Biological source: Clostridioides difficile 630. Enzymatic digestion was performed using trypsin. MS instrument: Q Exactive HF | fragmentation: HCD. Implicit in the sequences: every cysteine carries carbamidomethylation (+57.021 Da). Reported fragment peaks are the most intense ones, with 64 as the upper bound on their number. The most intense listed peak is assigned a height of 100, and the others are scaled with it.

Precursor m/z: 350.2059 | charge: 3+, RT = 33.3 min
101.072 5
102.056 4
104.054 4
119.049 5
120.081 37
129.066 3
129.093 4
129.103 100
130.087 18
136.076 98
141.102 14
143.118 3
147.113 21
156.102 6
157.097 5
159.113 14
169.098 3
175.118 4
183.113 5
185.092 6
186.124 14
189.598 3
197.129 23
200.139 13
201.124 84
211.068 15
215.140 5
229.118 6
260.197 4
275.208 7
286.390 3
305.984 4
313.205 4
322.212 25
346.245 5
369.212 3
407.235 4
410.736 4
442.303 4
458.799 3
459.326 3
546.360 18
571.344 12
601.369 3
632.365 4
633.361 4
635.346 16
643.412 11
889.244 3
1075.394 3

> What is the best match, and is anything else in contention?
1. ELYPSIAKK (prob. 0.99)

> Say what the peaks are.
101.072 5 ?
102.056 4 a1
104.054 4 ?
119.049 5 ?
120.081 37 ?
129.066 3 ?
129.093 4 ?
129.103 100 y1-H2O
130.087 18 y1-NH3
136.076 98 imm(Y)
141.102 14 ?
143.118 3 ?
147.113 21 y1
156.102 6 ?
157.097 5 ?
159.113 14 ?
169.098 3 ?
175.118 4 ?
183.113 5 ?
185.092 6 ?
186.124 14 ?
189.598 3 ?
197.129 23 ?
200.139 13 ?
201.124 84 ?
211.068 15 ?
215.140 5 a2
229.118 6 ?
260.197 4 ?
275.208 7 y2
286.390 3 ?
305.984 4 ?
313.205 4 y6-H2O 2+
322.212 25 y6 2+
346.245 5 y3
369.212 3 internal PSIA
407.235 4 ?
410.736 4 ?
442.303 4 y4-NH3
458.799 3 ?
459.326 3 y4
546.360 18 y5
571.344 12 ?
601.369 3 ?
632.365 4 ?
633.361 4 ?
635.346 16 ?
643.412 11 y6
889.244 3 ?
1075.394 3 ?